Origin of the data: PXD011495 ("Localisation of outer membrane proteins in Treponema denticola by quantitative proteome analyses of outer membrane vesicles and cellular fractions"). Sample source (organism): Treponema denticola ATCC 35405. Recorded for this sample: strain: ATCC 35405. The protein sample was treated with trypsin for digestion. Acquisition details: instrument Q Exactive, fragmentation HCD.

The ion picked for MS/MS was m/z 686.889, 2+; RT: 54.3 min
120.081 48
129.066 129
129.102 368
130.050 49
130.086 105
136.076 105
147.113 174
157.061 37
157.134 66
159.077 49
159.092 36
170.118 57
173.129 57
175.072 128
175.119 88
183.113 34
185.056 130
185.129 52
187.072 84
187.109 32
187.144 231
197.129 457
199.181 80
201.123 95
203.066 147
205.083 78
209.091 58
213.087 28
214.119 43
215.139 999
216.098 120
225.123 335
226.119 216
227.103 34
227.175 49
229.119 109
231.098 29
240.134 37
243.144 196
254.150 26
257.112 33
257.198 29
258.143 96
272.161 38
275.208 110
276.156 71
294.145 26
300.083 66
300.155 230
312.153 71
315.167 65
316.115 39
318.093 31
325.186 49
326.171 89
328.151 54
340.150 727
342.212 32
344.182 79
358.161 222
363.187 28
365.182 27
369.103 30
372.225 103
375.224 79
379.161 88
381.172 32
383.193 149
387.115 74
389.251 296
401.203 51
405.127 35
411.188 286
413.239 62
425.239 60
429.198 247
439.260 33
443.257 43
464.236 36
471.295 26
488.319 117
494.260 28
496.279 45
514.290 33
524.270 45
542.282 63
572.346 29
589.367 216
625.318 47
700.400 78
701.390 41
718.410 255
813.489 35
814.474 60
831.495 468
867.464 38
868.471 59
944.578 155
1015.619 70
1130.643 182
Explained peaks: 129.102: y1-18; 130.086: y1-17; 147.113: y1; 157.134: int. AI-28; 159.077: int. DA-28; 173.129: int. TV-28; 183.113: int. TV-18; 185.129: int. AI; 187.072: int. DA; 199.181: int. II-28; 201.123: int. TV; 213.087: int. ET-18; 214.119: int. VN; 215.139: a2; 225.123: b2-18; 227.175: int. II; 229.119: int. ID; 231.098: int. ET; 243.144: int. NK; 257.198: y2-18; 275.208: y2; 300.155: int. IDA; 315.167: int. TVN; 326.171: int. IET-18; 340.150: b3-18; 342.212: int. VNK; 344.182: int. IET; 358.161: b3; 372.225: y3-17; 389.251: y3; 401.203: a4; 411.188: b4-18; 413.239: int. IDAI; 429.198: b4; 471.295: y4-17; 488.319: y4; 514.290: a5; 524.270: b5-18; 542.282: b5; 572.346: y5-17; 589.367: y5; 700.400: y6-18; 701.390: y6-17; 718.410: y6; 813.489: y7-18; 814.474: y7-17; 831.495: y7; 944.578: y8; 1015.619: y9; 1130.643: y10
Match: EIDAIIETVNKK
Chance of being right: 0.99
Alternative assignments: -
Chemical formula: C60H105N15O21; Protein: Long-chain-fatty-acid--CoA ligase, putative (TDE_0942, Q73P57); Location: 534-545; Protein's organism: Treponema denticola; Neutral mass: 1371.763 Da